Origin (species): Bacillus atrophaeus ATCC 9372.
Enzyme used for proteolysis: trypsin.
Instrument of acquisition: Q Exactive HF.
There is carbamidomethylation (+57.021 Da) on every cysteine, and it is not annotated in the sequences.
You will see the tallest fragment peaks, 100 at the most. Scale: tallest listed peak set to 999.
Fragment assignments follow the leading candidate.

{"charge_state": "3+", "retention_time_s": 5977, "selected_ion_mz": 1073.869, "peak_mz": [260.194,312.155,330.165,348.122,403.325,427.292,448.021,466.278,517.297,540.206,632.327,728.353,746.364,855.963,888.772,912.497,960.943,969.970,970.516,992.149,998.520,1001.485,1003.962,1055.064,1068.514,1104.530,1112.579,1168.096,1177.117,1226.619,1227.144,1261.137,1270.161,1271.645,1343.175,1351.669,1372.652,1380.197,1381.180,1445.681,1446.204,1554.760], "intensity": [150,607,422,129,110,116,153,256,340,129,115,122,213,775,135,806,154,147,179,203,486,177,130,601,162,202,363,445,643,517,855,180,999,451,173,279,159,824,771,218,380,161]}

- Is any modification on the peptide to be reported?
  The answer is no.

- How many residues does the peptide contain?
  It contains 28 residues.

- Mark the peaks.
  260.194 y2 | 312.155 b3-18 | 330.165 b3 | 348.122 internal-SEM | 517.297 y4 | 632.327 y5 | 728.353 y6-18 | 746.364 y6 | 855.963 y14(2+) | 912.497 y15(2+) | 970.516 y8-17 | 998.520 y17(2+) | 1055.064 y18(2+) | 1112.579 y19(2+) | 1168.096 y20-18(2+) | 1177.117 y20(2+) | 1226.619 y21(2+) | 1261.137 y22-18(2+) | 1270.161 y22(2+) | 1343.175 y23-17(2+) | 1351.669 y23(2+) | 1380.197 y24(2+)

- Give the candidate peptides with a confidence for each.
  LSEMGYSVEDLGDIPINRENIKNDQELK
ID confidence: 0.99

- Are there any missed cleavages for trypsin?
  2, namely after R18 and K22.

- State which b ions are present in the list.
  b3.